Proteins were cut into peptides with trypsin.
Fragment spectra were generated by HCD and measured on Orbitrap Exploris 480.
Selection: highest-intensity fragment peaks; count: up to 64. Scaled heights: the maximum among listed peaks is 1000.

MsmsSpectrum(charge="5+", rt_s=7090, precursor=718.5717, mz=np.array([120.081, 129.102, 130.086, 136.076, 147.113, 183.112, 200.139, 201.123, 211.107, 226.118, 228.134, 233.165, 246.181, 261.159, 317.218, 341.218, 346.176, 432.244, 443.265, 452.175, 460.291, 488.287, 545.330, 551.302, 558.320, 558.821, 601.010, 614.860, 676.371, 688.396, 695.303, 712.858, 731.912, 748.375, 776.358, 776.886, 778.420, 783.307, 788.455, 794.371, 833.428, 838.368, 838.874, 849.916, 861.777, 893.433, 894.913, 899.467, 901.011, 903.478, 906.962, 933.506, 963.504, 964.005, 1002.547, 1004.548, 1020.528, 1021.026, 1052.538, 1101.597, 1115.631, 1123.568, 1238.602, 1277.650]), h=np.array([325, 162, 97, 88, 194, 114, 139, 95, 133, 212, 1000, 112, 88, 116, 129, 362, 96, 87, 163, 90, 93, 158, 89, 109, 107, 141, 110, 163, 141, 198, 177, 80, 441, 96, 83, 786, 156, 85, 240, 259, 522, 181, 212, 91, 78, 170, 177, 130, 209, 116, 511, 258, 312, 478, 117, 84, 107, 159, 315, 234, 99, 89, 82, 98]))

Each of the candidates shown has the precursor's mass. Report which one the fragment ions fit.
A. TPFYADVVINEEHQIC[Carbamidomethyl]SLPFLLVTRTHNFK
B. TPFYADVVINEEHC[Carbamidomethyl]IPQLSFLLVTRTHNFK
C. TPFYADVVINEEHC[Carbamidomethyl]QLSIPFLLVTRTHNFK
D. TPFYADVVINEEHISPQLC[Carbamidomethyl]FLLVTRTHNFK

Answer: B, TPFYADVVINEEHC[Carbamidomethyl]IPQLSFLLVTRTHNFK.

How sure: 99%
What each peak is: 147.113 (y1), 903.478 (y7), 1002.547 (y8), 1115.631 (y9), 558.320 (y9^2), 614.860 (y10^2), 688.396 (y11^2), 731.912 (y12^2), 788.455 (y13^2), 901.011 (y15^2), 601.010 (y15^3), 861.777 (y21^3), 899.467 (y22^3), 346.176 (b3), 695.303 (b6), 794.371 (b7), 893.433 (b8), 838.368 (b14^2), 894.913 (b15^2), 129.102 (y1-18), 130.086 (y1-17), 776.358 (b7-18), 120.081 (imm F), 136.076 (imm Y), 558.821 (y9^2 M+1), 838.874 (b14^2 M+1)